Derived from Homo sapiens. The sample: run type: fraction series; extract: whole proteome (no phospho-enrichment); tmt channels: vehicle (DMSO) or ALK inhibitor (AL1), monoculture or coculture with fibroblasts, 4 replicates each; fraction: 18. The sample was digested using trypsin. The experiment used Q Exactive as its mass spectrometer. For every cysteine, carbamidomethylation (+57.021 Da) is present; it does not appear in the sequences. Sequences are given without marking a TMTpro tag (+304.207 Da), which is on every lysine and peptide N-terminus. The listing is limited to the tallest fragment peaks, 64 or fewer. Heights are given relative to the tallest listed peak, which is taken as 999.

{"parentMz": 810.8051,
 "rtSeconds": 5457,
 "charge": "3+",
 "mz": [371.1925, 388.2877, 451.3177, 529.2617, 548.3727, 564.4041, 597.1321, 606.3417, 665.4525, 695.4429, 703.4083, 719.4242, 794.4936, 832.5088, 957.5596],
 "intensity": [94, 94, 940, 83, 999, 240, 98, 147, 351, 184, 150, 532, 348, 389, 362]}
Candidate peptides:
#1 SDVLLGTAALDIYETLK [secure]
Modified residues: only the fixed ones
Theoretical neutral mass: 2429.3914 Da
Bond coverage: 8 of 16
Source protein: E3 ubiquitin-protein ligase Itchy homolog (ITCH, Q96J02)
Position in protein: 91-107
Measured neutral mass: 2429.393 Da
Residues the ladder does not order: S1-V3, G6-I12
Marked peaks: 371.1925 is internal AALD, 451.3177 is y1, 564.4041 is y2, 606.3417 is b3, 665.4525 is y3, 719.4242 is b4, 794.4936 is y4, 832.5088 is b5, 957.5596 is y5